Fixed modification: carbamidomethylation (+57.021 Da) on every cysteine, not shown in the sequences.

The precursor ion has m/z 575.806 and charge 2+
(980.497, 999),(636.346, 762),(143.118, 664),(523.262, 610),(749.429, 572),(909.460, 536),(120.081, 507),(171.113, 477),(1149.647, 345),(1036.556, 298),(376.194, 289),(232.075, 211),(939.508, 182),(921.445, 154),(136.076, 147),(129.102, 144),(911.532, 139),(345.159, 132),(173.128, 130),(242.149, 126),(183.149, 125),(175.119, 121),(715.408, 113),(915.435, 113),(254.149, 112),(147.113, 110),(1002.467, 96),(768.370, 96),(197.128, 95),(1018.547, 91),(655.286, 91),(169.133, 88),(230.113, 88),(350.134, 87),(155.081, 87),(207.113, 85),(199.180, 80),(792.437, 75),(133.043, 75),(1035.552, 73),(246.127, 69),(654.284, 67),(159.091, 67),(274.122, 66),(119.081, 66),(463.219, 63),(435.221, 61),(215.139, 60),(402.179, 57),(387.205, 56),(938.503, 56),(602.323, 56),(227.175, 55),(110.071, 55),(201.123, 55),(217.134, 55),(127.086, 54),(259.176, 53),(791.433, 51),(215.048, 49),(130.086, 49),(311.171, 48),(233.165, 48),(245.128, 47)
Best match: AVACLLFGGSR
P(correct): 99%
Molecular formula: C50H83N15O14S | Calculated monoisotopic mass: 1149.5965 Da | Backbone bonds with an ion: 7 of 10
Explained peaks:
175.119,y1
376.194,y4
523.262,y5
636.346,y6
749.429,y7
909.460,y8
980.497,y9
171.113,b2
242.149,b3
402.179,b4
143.118,a2
199.180,int LL-28
227.175,int LL
232.075,int AC
246.127,int CL-28
274.122,int CL
345.159,int ACL
387.205,int CLL
120.081,F immonium
133.043,C(cam) immonium

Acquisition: This sample is of Nicotiana benthamiana origin. Experimental condition: material: leaf nuclear fractions and isolated Cajal bodies; extract: fluorescence-activated sorted nuclei and particles, crosslink reversed; method: label-free, Orbitrap Exploris 480, top20 HCD; pooled peak list. The sample was digested using trypsin. Charge deconvolution was applied to those fragments whose charge was readable.